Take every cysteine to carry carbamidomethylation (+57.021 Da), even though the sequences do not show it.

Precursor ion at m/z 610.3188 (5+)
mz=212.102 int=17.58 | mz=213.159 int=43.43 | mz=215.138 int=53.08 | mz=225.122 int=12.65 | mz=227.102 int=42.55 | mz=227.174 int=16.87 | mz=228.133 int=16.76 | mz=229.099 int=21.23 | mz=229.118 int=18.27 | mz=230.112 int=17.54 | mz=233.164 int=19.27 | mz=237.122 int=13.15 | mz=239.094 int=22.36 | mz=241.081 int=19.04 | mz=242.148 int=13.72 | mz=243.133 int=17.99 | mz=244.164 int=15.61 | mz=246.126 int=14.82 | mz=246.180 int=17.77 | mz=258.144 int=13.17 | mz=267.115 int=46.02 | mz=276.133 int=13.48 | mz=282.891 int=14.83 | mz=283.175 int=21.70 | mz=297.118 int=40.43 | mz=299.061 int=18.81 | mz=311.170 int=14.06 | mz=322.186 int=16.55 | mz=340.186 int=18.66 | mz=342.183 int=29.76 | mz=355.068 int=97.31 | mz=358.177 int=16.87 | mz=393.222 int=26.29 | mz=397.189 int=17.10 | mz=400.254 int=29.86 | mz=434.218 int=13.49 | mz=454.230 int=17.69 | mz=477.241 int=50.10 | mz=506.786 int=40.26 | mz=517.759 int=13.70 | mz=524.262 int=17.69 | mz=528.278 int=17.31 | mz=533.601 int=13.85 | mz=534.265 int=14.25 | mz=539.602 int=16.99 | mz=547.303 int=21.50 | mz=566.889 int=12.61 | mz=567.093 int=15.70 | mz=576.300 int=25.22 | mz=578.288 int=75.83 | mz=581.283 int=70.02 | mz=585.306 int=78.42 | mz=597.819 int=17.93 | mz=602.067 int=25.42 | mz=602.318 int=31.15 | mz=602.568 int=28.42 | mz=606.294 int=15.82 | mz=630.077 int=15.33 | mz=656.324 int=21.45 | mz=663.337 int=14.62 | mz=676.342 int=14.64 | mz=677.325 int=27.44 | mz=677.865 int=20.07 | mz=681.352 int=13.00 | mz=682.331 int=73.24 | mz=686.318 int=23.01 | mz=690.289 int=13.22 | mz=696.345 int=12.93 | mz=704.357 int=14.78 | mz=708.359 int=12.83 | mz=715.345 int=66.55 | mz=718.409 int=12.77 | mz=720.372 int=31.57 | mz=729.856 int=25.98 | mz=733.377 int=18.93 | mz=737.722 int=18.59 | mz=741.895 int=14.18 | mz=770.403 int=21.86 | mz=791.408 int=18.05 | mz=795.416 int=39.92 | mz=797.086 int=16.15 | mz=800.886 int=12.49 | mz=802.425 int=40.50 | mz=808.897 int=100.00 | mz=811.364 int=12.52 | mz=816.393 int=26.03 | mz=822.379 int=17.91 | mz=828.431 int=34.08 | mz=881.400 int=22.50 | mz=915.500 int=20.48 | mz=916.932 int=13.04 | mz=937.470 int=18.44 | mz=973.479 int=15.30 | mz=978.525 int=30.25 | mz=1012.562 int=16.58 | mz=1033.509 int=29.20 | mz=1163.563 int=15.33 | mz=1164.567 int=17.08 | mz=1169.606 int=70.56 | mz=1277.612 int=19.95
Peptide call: VTQGQEPPHLMSLFQGKPMIIHTGGTSR
P(correct): 0.90
Modified residues: none; Monoisotopic mass: 3046.5481 Da; Share of listed intensity explained: 23%; Bond coverage: 9 of 27; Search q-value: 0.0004; Protein: Scinderin like b (scinlb, A0A671XT38); Protein's organism: Sparus aurata; Order not shown by the fragments: V1-E6, H9-F14, G16-K17, P18-I20, G24-R28
Interpreted peaks: 477.241 -> y5 | 578.288 -> y6 | 715.345 -> y7 | 358.177 -> y7(2+) | 828.431 -> y8 | 1169.606 -> y11 | 585.306 -> y11(2+) | 677.865 -> y13(2+) | 741.895 -> y14(2+) | 737.722 -> y20(3+) | 802.425 -> y22(3+) | 576.300 -> y11-H2O(2+) | 733.377 -> y14-NH3(2+) | 311.170 -> b3-H2O | 283.175 -> int. GKP | 342.183 -> int. PMI

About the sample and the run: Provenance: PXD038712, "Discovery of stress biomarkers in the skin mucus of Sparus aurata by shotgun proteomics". In terms of species, the sample is from Sparus aurata. Sample details: material: skin mucus; treatment: hypoxia. The proteins had been digested by trypsin. These spectra were measured on Q Exactive.